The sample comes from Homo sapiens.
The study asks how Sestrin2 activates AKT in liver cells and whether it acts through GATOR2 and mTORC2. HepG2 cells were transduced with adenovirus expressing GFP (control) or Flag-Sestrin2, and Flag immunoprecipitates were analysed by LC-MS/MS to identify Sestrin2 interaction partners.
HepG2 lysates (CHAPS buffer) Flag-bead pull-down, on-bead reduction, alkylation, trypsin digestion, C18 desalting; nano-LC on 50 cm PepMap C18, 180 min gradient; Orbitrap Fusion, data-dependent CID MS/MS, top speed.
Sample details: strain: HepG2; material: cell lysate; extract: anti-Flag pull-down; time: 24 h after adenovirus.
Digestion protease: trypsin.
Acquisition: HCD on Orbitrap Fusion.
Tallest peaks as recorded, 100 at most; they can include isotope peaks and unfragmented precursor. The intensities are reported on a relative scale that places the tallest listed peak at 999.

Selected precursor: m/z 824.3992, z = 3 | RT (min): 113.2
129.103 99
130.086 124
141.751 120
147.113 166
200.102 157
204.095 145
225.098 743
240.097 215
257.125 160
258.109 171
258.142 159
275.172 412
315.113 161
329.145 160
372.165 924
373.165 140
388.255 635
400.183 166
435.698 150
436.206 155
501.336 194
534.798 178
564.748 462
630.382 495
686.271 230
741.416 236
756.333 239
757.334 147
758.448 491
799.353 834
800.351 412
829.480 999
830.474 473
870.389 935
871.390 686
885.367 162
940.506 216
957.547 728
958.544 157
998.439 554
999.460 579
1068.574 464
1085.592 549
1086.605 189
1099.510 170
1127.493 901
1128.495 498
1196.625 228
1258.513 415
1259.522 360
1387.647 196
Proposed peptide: SHFPGC[Carbamidomethyl]LAQEMQQQAQELLQK
How sure: 99%
Chemical formula: C105H167N31O34S2 | Monoisotopic mass: 2470.1733 Da | Mass error: +1.0 ppm | Intensity explained: 84% | Backbone bonds with an ion: 17 of 20 | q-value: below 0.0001 | Protein: Gem-associated protein 5 (GEMIN5, Q8TEQ6) | Residues: 1472-1492 | Protein's organism: Homo sapiens | Residues whose order the peaks leave open: S1-H2, P4-C6
What each peak is: y1 147.113; y2 275.172; y3 388.255; y4 501.336; y5 630.382; y6 758.448; y7 829.480; y8 957.547; y9 1085.592; b2 225.098; b3 372.165; b6 686.271; b7 799.353; b7++ 400.183; b8 870.389; b8++ 435.698; b9 998.439; b10 1127.493; b11 1258.513; y1-H2O 129.103; y1-NH3 130.086; y2-NH3 258.142; y6-NH3 741.416; y8-NH3 940.506; y9-NH3 1068.574; y10-NH3 1196.625; int. AQ 200.102; int. QE-H2O 240.097; int. QQ 257.125; int. QE 258.109; int. PGC[Carbamidomethyl] 315.113; int. AQE 329.145; b3 13C 373.165; b7 13C 800.351; b8 13C 871.390; y8 13C 958.544; y9 13C 1086.605; b10 13C 1128.495; b11 13C 1259.522